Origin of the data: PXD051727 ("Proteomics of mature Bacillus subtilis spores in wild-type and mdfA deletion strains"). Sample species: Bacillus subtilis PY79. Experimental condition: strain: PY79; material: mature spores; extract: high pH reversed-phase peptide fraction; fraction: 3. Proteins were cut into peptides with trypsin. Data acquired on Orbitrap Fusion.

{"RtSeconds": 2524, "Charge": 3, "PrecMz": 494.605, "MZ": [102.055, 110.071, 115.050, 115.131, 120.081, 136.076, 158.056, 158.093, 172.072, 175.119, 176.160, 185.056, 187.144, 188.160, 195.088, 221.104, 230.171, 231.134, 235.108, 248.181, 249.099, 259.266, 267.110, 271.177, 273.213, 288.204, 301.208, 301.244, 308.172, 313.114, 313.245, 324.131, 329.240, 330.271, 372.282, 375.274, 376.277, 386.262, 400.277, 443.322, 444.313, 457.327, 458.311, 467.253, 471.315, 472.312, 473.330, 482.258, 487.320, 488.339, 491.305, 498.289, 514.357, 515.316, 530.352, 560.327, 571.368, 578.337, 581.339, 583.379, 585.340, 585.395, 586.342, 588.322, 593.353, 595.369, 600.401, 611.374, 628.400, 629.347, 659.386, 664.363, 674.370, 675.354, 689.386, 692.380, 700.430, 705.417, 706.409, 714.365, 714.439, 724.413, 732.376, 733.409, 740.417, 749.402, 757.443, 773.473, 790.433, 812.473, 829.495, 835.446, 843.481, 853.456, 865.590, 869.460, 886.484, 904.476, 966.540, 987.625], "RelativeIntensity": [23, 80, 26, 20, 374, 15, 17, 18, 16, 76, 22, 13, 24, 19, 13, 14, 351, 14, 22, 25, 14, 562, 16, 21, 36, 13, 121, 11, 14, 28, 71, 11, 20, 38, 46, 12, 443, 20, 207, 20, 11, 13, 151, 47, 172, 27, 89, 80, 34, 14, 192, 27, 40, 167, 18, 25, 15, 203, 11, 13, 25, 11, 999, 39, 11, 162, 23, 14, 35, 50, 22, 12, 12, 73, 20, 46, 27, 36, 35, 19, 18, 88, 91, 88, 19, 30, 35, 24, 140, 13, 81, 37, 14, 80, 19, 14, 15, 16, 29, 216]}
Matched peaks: y1 (376.277) | y2 (491.305) | y3 (578.337) | y4 (692.380) | y5 (749.402) | b1 (301.208) | b2 (400.277) | b3 (471.315) | b4 (586.342) | b5 (733.409) | b6 (790.433) | b7 (904.476) | y3-H2O (560.327) | y4-H2O (674.370) | y4-NH3 (675.354) | y5-NH3 (732.376) | a1 (273.213) | a2 (372.282) | a3 (443.322) | a5 (705.417) | internal-GN (172.072) | imm(F) (120.081) | tag ion (230.171)
Leading candidate: (tmt)-AVADFGNSDK(tmt)
Probability: 0.99
Formula: C59[13C]8H106N14[15N]2O21; Backbone bonds with an ion: 9 of 9; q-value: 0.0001; Protein: Uncharacterized serine protease YyxA (yyxA, P39668); Position in protein: 172-181; Protein's organism: Bacillus subtilis; Neutral mass: 1480.793 Da